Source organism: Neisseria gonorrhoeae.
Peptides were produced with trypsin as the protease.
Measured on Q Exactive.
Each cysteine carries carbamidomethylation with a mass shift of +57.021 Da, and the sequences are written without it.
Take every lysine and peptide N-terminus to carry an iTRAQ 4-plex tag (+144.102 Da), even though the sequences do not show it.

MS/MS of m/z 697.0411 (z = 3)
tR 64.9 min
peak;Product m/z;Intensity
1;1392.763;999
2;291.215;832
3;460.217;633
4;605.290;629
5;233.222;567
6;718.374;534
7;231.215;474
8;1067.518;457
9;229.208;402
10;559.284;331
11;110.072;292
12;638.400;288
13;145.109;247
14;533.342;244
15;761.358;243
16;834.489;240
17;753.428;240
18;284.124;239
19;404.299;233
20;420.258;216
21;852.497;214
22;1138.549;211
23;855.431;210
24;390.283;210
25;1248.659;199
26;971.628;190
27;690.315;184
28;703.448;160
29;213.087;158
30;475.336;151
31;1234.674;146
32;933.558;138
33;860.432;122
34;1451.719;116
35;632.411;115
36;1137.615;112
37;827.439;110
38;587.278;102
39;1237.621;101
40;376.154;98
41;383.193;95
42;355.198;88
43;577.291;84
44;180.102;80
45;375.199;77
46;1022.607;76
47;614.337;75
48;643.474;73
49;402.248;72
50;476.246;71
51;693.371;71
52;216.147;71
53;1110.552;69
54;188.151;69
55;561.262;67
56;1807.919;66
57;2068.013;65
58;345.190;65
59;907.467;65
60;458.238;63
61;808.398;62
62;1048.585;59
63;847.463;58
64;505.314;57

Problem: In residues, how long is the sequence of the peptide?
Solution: Residues: 16.

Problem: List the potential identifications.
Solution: TETELHPDAVVDYALK
Match probability: 99%
Alternatives: none close

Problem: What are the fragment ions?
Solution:
* 110.072 = immonium H
* 145.109 = whole tag
* 213.087 = internal-PD
* 284.124 = internal-PDA
* 291.215 = y1+
* 375.199 = b2+
* 383.193 = internal-PDAV
* 404.299 = y2+
* 458.238 = b3-H2O+
* 475.336 = y3+
* 476.246 = b3+
* 587.278 = b4-H2O+
* 605.290 = b4+
* 638.400 = y4+
* 718.374 = b5+
* 753.428 = y5+
* 827.439 = a6+
* 834.489 = y6-H2O+
* 852.497 = y6+
* 855.431 = b6+
* 933.558 = y7-H2O+
* 1022.607 = y8+
* 1067.518 = b8+
* 1110.552 = a9+
* 1138.549 = b9+
* 1234.674 = y10+
* 1237.621 = b10+
* 1451.719 = b12+
Apparently also in the isolation window: AEDVMAVIEK [z=2] - b2+ 345.190, y2+ 420.258, b3+ 460.217, y3+ 533.342, b4+ 559.284, y4+ 632.411, y5+ 703.448, b6+ 761.358, b7+ 860.432, y8+ 1048.585